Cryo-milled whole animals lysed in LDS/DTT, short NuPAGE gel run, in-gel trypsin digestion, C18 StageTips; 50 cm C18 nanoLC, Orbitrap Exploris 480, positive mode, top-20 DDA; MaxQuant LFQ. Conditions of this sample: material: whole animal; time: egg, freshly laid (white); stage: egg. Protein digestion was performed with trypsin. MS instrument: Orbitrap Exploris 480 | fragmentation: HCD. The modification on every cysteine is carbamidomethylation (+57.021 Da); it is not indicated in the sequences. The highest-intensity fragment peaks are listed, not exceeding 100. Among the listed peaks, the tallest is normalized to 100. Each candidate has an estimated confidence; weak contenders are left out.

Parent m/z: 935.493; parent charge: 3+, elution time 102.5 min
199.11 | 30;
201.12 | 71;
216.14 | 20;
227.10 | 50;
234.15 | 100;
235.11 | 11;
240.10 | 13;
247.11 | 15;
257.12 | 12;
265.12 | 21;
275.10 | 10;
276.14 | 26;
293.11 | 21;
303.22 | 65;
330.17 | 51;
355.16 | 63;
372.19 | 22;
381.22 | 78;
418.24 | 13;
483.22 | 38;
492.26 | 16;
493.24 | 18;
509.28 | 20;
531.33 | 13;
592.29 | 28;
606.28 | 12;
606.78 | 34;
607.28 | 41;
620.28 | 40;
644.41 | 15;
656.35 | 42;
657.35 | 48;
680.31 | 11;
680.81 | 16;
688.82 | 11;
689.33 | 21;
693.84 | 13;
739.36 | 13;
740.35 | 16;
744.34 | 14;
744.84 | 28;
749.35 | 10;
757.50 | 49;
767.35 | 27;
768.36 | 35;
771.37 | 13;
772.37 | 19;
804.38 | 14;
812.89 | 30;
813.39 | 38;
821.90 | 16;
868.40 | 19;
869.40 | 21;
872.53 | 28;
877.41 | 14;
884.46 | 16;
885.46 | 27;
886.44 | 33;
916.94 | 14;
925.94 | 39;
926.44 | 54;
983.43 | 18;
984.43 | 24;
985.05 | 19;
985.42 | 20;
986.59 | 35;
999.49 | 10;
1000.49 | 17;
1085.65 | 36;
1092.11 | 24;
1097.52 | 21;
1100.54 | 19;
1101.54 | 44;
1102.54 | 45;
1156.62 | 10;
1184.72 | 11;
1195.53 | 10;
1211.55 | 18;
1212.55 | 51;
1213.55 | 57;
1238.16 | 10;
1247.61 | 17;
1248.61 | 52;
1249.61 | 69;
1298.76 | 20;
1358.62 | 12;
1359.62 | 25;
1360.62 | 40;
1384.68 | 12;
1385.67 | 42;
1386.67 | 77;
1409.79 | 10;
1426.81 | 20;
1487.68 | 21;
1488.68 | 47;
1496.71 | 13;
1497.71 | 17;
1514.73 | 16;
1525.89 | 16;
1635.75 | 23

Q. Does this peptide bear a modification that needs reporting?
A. Yes, record deamidation on N19.

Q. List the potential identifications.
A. SLEYESQGQGSIVQNVVNN(deam)LIIDKR (prob. 98%)

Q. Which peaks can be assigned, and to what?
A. 201.12 = b2+, 303.22 = y2+, 330.17 = b3+, 418.24 = y3+, 493.24 = b4+, 531.33 = y4+, 644.41 = y5+, 757.50 = y6+, 872.53 = y7+, 1085.65 = y9+, 1092.11 = y20++, 1156.62 = y21++, 1184.72 = y10+, 1238.16 = y22++, 1298.76 = y11+, 1409.79 = y12-NH3+, 1426.81 = y12+, 1525.89 = y13+

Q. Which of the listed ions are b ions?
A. b2, b3 and b4.

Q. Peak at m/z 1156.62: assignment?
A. Ion y21++ is the peak at m/z 1156.62: the last 21 residues (ESQGQGSIVQNVVNNLIIDKR), charge 2+.